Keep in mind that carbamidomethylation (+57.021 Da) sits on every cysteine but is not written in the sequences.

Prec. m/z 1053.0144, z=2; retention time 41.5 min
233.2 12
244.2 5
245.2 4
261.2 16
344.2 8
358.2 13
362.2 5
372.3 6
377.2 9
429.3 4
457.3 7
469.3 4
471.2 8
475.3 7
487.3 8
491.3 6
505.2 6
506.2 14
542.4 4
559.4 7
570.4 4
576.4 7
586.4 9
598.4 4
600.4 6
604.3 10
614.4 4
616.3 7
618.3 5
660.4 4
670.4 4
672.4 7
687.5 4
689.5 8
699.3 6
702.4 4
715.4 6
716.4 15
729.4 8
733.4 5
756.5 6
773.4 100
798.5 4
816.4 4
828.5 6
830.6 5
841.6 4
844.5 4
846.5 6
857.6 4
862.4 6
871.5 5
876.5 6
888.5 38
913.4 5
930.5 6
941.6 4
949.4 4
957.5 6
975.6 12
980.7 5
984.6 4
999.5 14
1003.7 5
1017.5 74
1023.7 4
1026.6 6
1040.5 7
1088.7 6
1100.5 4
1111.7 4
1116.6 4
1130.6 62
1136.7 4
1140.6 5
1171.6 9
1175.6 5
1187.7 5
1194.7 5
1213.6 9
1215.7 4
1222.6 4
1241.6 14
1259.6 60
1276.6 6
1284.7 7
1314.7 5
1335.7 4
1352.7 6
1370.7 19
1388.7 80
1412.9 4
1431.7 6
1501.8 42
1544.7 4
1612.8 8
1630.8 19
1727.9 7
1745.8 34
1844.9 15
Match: LFVDELEEIEDGPIEAMR
Probability: 90%
Chemical formula: C92H145N21O33S; Theoretical neutral mass: 2104.0034 Da; Cleavages seen: 13 of 17; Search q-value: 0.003
Fragment assignments:
m/z 377.2: y3
m/z 506.2: y4
m/z 716.4: y6
m/z 773.4: y7
m/z 888.5: y8
m/z 1017.5: y9
m/z 1130.6: y10
m/z 1259.6: y11
m/z 1388.7: y12
m/z 1501.8: y13
m/z 1630.8: y14
m/z 1745.8: y15
m/z 1844.9: y16
m/z 261.2: b2
m/z 475.3: b4
m/z 604.3: b5
m/z 846.5: b7
m/z 975.6: b8
m/z 1088.7: b9
m/z 756.5: y7-17
m/z 871.5: y8-17
m/z 999.5: y9-18
m/z 1241.6: y11-18
m/z 1370.7: y12-18
m/z 1612.8: y14-18
m/z 1727.9: y15-18
m/z 457.3: b4-18
m/z 586.4: b5-18
m/z 828.5: b7-18
m/z 957.5: b8-18
m/z 1314.7: b11-18
m/z 233.2: a2
m/z 576.4: a5
m/z 689.5: a6

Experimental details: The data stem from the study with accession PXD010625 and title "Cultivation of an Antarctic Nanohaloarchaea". The sample: run type: fraction series; organism: Candidatus Nanohaloarchaeum antarcticus with Halorubrum lacusprofundi (enrichment co-culture); material: cells (whole cell protein extract); extract: SDS-PAGE gel slice, in-gel trypsin digest; fraction: gel slice 52-95 kDa. The protein sample was treated with trypsin for digestion. Which instrument? Orbitrap Fusion Lumos. Expect fragment mass errors of up to 0.5 m/z.